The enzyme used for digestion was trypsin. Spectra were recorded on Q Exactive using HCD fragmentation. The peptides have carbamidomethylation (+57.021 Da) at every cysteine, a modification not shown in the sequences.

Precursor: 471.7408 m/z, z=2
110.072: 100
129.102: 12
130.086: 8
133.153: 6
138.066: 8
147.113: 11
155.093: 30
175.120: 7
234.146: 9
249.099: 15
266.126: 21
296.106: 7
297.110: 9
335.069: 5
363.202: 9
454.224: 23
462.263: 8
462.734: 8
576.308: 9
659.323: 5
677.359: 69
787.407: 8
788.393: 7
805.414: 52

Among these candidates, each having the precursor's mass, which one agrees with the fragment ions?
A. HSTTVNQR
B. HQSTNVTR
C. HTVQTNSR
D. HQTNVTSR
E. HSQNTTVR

Select D (HQTNVTSR). Number of matched b and y ions: 2 for A, 4 for B, 2 for C, 7 for D and 2 for E.

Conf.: very strong, 99%
Fragment matches: 110.072 immonium H | 175.120 y(1) | 249.099 b(2)-NH3 | 266.126 b(2) | 363.202 y(3) | 462.263 y(4) | 462.734 precursor-H2O²⁺ | 576.308 y(5) | 677.359 y(6) | 787.407 y(7)-H2O | 788.393 y(7)-NH3 | 805.414 y(7)